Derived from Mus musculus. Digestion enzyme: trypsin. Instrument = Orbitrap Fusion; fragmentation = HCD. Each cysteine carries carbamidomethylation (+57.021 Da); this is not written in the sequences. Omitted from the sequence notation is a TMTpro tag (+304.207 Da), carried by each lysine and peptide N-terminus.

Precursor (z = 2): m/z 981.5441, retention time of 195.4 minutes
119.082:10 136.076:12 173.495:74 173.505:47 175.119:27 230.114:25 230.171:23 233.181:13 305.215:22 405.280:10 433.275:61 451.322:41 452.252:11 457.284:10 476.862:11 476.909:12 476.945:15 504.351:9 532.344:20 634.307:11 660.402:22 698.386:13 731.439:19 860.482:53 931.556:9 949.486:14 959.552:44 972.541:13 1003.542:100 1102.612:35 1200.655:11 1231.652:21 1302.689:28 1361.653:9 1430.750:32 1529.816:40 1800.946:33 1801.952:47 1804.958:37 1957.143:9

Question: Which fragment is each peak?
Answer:
y1 175.119
y9 1003.542
y10 1102.612
y11 1231.652
y12 1302.689
y13 1430.750
y14 1529.816
b1 433.275
b2 532.344
b3 660.402
b4 731.439
b5 860.482
b6 959.552
b9 1200.655
a1 405.280
a2 504.351
a6 931.556
prec-H2O^2 972.541
PGSPI internal 452.252
PIFV internal 457.284
tag ion 305.215

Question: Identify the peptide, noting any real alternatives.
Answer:
- QVQAEVPGSPIFVMR (confidence 0.99)

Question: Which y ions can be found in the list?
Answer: y1, y9, y10, y11, y12, y13 and y14.

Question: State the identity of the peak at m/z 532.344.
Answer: m/z 532.344 is due to b2, that is, the first 2 residues (QV), charge 1+.

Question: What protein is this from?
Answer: Acetyl-CoA carboxylase 1 (Acaca, Q5SWU9), residues 335 to 349.

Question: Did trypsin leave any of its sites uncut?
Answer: No missed sites.